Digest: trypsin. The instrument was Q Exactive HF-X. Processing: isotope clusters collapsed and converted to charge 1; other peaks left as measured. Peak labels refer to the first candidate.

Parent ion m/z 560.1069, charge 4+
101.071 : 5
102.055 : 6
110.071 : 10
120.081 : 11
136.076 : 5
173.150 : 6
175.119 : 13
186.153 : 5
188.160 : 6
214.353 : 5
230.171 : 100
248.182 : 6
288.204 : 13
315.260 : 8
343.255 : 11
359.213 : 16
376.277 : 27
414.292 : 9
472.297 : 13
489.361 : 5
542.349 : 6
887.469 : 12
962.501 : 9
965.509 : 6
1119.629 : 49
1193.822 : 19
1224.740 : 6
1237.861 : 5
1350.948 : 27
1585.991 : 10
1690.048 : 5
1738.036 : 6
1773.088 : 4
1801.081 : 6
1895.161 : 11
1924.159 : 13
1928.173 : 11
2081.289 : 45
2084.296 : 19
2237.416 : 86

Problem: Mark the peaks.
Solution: 376.277 [y1 +K(tmt)], 1237.861 [y4 +FK(tmt)K(tmt)], 1350.948 [y5 +I], 1895.161 [y10], 343.255 [b1 +(tmt)-L], 414.292 [b2 +A], 542.349 [b3 +Q], 887.469 [b6 +ETD], 315.260 [a1], 2237.416 [precursor], 101.071 [imm. Q], 102.055 [imm. E], 120.081 [imm. F], 230.171 [whole tag]

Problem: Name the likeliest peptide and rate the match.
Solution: (tmt)-LAQETDIFK(tmt)K(tmt)K(tmt)
Confidence: very strong, 99%

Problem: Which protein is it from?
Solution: 40S small subunit processome assembly factor 1 (FSAF1, Q8NDD1), residues 231 to 241.

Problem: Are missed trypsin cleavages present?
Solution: The enzyme failed to cut after K9 and K10, giving a count of 2.

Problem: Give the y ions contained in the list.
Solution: y1, y4, y5 and y10.